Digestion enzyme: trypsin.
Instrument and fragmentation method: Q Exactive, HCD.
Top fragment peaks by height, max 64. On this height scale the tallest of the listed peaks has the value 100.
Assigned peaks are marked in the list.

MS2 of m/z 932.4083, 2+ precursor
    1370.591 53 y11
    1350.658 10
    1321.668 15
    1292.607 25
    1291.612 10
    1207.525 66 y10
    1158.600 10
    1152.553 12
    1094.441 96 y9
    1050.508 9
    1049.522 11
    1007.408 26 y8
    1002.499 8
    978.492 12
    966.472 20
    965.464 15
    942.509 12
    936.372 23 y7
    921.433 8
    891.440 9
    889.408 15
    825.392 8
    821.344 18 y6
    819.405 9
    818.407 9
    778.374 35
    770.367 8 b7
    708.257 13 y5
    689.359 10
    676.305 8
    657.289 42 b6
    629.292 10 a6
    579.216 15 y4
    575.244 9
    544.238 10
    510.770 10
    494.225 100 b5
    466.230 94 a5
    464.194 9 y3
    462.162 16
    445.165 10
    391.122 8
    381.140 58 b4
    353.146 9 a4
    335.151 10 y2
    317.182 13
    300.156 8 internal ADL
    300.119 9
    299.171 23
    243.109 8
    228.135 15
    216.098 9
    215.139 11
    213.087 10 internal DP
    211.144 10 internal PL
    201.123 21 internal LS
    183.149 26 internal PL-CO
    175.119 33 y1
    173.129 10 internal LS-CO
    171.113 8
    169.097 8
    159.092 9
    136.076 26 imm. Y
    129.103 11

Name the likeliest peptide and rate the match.
- (-17.03)-QGDPLYLSADLEDEC(+57.02)R - 99%

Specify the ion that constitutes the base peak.
m/z: 494.225 | Ion: b5 | Description: the first 5 residues (QGDPL), charge 1+

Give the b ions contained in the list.
b4, b5, b6 and b7.

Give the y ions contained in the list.
y1, y2, y3, y4, y5, y6, y7, y8, y9, y10 and y11.

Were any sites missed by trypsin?
No missed cleavages.